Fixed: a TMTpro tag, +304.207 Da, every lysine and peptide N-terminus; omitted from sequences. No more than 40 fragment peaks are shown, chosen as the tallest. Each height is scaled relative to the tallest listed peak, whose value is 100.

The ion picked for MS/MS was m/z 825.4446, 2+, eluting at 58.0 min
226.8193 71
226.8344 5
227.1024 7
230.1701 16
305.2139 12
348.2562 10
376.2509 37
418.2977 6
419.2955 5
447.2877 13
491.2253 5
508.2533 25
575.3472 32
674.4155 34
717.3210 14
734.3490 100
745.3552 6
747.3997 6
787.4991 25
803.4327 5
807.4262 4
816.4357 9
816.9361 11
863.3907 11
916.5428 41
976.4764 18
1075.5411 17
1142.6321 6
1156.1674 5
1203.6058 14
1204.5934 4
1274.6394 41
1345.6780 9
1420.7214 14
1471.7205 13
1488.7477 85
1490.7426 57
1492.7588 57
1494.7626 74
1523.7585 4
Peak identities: 227.1024 [internal EP], 305.2139 [tag ion], 348.2562 [a1], 376.2509 [b1], 419.2955 [a2], 447.2877 [b2], 491.2253 [y4-NH3], 508.2533 [y4], 575.3472 [b3], 674.4155 [b4], 717.3210 [y6-NH3], 734.3490 [y6], 787.4991 [b5], 816.4357 [precursor-H2O++], 816.9361 [precursor-NH3++], 863.3907 [y7], 916.5428 [b6], 976.4764 [y8], 1075.5411 [y9], 1142.6321 [b8], 1203.6058 [y10], 1274.6394 [y11]
Proposed sequence: AAQVLEPEMTTR [0.99]
Precursor error: -2.0 ppm
Backbone bonds with an ion: 7 of 11
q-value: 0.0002
Protein match: Cation:proton antiporter (Bd2084, Q6MLC8)
Organism: Bdellovibrio bacteriovorus
Residues the ladder does not order: P7-E8, M9-R12

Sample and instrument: Species sampled: Bdellovibrio bacteriovorus HD100. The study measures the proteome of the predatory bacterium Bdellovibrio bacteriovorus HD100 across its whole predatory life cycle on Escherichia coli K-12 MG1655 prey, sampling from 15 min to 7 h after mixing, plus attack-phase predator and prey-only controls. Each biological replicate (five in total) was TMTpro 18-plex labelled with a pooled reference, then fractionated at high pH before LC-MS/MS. Conditions of this sample: strain: HD100 and K-12 MG1655; material: cell pellet; genotype: wild type; medium: Ca/HEPES buffer. The proteins were cleaved with trypsin. Instrument | Orbitrap Fusion Lumos.